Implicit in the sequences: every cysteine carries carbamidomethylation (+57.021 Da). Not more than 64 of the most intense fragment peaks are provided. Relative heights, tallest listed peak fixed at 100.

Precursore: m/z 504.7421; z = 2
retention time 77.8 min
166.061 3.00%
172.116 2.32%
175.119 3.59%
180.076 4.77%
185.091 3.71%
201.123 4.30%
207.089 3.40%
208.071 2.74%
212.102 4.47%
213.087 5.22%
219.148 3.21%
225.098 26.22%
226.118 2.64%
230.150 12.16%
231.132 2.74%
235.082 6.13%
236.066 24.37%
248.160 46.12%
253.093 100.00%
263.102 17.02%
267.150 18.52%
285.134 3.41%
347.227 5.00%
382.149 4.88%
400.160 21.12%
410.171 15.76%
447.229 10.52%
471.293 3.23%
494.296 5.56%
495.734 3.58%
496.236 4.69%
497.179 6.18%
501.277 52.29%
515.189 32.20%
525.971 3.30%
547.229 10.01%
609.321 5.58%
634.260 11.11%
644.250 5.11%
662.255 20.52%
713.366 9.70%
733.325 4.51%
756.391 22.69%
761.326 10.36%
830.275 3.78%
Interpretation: DHFDFVTK
Reliability: firm
PTMs: none | Calculated mass: 1007.4712 Da | Mass error: -1.6 ppm | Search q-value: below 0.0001 | Taxon: Pseudomonas aeruginosa | Observed mass: 1007.470 Da
Annotated peaks:
- y2, 248.160
- y3, 347.227
- y4, 494.296
- y5, 609.321
- y6, 756.391
- y7 2+, 447.229
- b2, 253.093
- b3, 400.160
- b4, 515.189
- b5, 662.255
- b6, 761.326
- y2-H2O, 230.150
- y2-NH3, 231.132
- b2-H2O, 235.082
- b3-H2O, 382.149
- b4-H2O, 497.179
- b5-H2O, 644.250
- a2, 225.098
- a5, 634.260
- a6, 733.325
- p-H2O 2+, 495.734
- internal-VT, 201.123
- internal-FD, 263.102
- internal-HF, 285.134
- internal-FDF, 410.171
- internal-HFDF, 547.229

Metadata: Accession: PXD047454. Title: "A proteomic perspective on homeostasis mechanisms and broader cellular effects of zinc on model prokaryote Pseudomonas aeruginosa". Sample organism: Pseudomonas aeruginosa PAO1. Sample conditions: material: cells; medium: M9 minimal medium; time: 16 h (mid-log phase). Protease for the digest: trypsin. Instrument used: Q Exactive.